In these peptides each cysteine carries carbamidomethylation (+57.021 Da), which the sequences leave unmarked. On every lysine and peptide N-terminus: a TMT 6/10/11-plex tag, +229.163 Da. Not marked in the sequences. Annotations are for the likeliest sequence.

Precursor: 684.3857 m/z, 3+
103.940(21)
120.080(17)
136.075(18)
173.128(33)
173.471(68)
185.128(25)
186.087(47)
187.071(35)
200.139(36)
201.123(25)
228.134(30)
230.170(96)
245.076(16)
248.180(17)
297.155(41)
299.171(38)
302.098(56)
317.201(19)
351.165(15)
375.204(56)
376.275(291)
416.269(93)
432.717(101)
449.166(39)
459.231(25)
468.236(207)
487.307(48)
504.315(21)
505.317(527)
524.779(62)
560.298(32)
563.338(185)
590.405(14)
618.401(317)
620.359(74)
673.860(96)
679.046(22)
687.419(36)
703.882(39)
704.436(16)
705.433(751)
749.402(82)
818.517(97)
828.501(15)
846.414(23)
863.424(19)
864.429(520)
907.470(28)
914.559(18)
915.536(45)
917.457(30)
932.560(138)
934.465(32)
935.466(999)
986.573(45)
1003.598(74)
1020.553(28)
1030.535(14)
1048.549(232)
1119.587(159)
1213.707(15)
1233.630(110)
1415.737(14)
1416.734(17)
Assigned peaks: y1+ = 376.275, y2+ = 505.317, y3+ = 618.401, y4+ = 705.433, y5+ = 818.517, y6+ = 932.560, y7+ = 1003.598, b1+ = 317.201, b2+ = 416.269, b3+ = 563.338, b4+ = 620.359, b5+ = 749.402, b6+ = 864.429, b7+ = 935.466, b8+ = 1048.549, b9+ = 1119.587, b10+ = 1233.630, y2-H2O+ = 487.307, y4-H2O+ = 687.419, y6-NH3+ = 915.536, y7-NH3+ = 986.573, b6-H2O+ = 846.414, b7-H2O+ = 917.457, b8-H2O+ = 1030.535, b12-H2O+ = 1415.737, a7+ = 907.470, a8+ = 1020.553, int LS-CO = 173.128, int AL = 185.128, int AN = 186.087, int GE = 187.071, int NL-CO = 200.139, int LS = 201.123, int NL = 228.134, int ED = 245.076, int LAN = 299.171, int GED = 302.098, int FGED = 449.166, immonium F = 120.080, intact tag = 230.170, b12-H2O+ isotope = 1416.734
Candidates:
1. SVFGEDALANLSIEK | 0.99
Mods: only the fixed ones | Formula: C86[13C]8H153N19[15N]2O29 | Monoisotopic mass: 2050.1352 Da | Explained intensity: 85% | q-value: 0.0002 | Source protein: Coatomer subunit beta (CTHT_0034860, G0S6G7) | Location: 908-922 | Species: Chaetomium thermophilum | Measured neutral mass: 2050.135 Da

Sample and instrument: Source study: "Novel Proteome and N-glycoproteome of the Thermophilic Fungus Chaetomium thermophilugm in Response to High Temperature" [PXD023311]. The material is from Thermochaetoides thermophila. Recorded for this sample: strain: CGMCC 3.17990; material: mycelium; medium: CCM medium; time: 3 days growth; temperature: 30, 50 and 55 °C mixed in one TMT set; fraction: 3. Digestion enzyme: trypsin. Precursors were fragmented using HCD; instrument: Q Exactive Plus.